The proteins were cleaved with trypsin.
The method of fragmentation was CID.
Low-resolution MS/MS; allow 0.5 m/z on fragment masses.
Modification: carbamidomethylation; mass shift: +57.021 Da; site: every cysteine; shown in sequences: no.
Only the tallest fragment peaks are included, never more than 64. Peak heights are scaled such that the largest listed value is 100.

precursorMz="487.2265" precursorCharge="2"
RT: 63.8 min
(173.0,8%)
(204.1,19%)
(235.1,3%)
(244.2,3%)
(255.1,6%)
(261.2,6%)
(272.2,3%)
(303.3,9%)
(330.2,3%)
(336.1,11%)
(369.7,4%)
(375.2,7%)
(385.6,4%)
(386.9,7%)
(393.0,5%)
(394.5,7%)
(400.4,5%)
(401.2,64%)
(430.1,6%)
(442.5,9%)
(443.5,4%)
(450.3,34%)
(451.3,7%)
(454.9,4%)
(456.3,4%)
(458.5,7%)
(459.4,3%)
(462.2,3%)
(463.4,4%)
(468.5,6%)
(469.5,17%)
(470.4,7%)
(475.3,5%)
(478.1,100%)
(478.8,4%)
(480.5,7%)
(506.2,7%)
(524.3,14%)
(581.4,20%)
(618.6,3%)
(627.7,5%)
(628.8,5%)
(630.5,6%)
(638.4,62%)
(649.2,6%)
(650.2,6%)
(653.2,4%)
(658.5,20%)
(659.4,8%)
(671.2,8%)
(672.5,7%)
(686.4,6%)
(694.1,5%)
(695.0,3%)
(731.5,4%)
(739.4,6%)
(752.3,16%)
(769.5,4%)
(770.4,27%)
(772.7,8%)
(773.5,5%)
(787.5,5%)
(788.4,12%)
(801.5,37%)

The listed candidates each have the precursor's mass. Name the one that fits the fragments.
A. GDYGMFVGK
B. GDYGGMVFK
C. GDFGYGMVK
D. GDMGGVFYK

Option A. How many b and y ions does each candidate match? 14 for A, 10 for B, 4 for C and 5 for D.

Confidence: secure, 99%
Peak labels: y2 +GK = 204.1 | y3 +V = 303.3 | y4 +F = 450.3 | y5 +M = 581.4 | y6 +G = 638.4 | y7 +Y = 801.5 | y7++ = 401.2 | b2 +GD = 173.0 | b3 +Y = 336.1 | b5 +GM = 524.3 | b6 +F = 671.2 | b7 +V = 770.4 | b4-H2O = 375.2 | b5-H2O = 506.2 | b6-H2O = 653.2 | b7-H2O = 752.3 | prec-H2O++ = 478.1 | y4 13C = 451.3